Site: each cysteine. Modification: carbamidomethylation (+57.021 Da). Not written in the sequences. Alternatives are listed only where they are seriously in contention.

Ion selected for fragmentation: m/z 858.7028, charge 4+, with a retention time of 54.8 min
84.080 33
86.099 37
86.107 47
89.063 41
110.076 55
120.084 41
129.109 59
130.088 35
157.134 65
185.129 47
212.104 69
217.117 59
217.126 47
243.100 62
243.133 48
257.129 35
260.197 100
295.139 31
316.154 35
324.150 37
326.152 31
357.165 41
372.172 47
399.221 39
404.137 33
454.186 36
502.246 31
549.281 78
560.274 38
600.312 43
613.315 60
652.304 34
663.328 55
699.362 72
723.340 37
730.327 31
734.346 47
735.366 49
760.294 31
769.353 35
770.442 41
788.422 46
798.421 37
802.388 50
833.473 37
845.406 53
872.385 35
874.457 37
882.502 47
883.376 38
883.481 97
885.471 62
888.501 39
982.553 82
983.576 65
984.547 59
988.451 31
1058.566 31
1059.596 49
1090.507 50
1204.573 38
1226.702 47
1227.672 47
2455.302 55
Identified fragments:
- 84.08: immonium K-NH3
- 86.10: immonium L/I
- 130.09: y1-NH3
- 157.13: a2
- 185.13: b2
- 260.20: y2
- 404.14: internal NSSD
- 549.28: y5
- 663.33: y6
- 845.41: y8-NH3
- 883.48: b8
- 982.55: b9
- 1058.57: b19++
- 1090.51: y10
Peptide: AIVSNRLEVVSSTLSHFFKLLNNQANSSDIK
Estimated probability: 60%

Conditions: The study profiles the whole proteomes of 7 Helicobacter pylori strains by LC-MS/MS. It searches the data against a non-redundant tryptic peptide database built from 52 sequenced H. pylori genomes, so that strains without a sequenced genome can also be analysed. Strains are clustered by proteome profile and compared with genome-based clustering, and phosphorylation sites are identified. Recorded for this sample: organism: Helicobacter pylori. Proteolysis: trypsin.